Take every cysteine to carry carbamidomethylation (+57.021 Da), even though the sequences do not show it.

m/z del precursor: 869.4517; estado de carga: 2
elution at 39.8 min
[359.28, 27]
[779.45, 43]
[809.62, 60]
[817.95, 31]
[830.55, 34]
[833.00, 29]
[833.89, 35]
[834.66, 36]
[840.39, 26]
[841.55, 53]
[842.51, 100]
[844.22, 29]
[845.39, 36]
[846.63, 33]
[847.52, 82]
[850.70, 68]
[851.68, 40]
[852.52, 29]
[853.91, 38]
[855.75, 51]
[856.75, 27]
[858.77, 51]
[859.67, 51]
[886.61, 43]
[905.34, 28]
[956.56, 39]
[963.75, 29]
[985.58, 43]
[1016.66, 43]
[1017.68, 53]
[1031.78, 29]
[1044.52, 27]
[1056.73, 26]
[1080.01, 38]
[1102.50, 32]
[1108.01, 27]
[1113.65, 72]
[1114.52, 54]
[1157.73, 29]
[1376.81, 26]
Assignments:
886.61 → y8
985.58 → y9 +V
1056.73 → y10 +A
1157.73 → y11 +T
1376.81 → b13-17
Candidates:
1. TFGFQTAVEQAVNAVR - 90%
Monoisotopic mass: 1736.8846 Da
Matched intensity: 10%
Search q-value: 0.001
Protein match: ATP-dependent 6-phosphofructokinase (pfk, A0A6L0XJB8)
Precursor neutral mass: 1736.889 Da

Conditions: Sample from Leishmania infantum. Sample conditions: material: promastigote cells; genotype: parental Cas9 T7 (untagged control); treatment: anti-myc pull-down, no bait (control); extract: anti-myc immunoprecipitate, on-bead tryptic digest. Proteolysis: trypsin. Acquired on LTQ Orbitrap Velos with CID. MS2 resolution: low (0.5 m/z tolerance).